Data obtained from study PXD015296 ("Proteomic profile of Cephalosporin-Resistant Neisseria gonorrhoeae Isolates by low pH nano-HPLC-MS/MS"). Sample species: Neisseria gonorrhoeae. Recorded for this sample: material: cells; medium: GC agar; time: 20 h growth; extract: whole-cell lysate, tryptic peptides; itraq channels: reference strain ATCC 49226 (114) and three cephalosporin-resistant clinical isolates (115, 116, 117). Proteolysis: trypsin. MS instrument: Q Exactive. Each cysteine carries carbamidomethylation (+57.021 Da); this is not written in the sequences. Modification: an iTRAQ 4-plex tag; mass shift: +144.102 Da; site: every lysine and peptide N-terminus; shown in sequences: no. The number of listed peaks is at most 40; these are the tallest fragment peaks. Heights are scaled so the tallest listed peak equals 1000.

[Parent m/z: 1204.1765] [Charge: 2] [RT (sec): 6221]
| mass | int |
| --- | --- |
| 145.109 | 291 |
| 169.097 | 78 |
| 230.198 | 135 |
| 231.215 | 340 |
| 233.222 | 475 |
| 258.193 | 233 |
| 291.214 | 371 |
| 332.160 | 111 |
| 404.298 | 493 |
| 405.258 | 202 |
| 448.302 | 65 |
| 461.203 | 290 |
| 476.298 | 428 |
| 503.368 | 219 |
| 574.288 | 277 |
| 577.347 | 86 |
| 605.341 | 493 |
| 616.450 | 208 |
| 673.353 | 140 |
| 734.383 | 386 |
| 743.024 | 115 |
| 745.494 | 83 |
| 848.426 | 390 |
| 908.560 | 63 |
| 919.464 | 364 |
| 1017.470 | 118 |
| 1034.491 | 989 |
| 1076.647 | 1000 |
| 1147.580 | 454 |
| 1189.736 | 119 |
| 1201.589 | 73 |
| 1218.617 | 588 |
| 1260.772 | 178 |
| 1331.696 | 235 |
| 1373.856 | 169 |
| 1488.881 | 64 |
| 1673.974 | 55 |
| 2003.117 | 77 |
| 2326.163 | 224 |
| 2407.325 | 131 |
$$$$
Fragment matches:
mz,ion
145.11,cleaved tag
169.10,int. PA
230.20,a1+
258.19,b1+
291.21,y1+
332.16,int. PAY
404.30,y2+
405.26,b2+
448.30,a3+
461.20,int. PAYE
476.30,b3+
503.37,y3+
574.29,int. PAYEL
577.35,a4+
605.34,b4+
616.45,y4+
673.35,int. PAYELV
734.38,b5+
745.49,y5+
848.43,b6+
908.56,y6+
919.46,b7+
1017.47,b8-NH3+
1034.49,b8+
1076.65,y8+
1147.58,b9+
1189.74,y9+
1201.59,b10-NH3+
1218.62,b10+
1260.77,y10+
1331.70,b11+
1373.86,y11+
1488.88,y12+
2407.33,prec+
Proposed sequence: LFAEENADLALPAYELVLK (prob. 0.99)
Theoretical neutral mass: 2406.3290 Da | Error: +3.9 ppm | Explained intensity: 88% | Backbone bonds with an ion: 17 of 18 | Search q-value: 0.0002 | From protein: Glycine--tRNA ligase alpha subunit (glyQ, B4RJG2) | Position in protein: 229-247 | Neutral mass: 2406.338 Da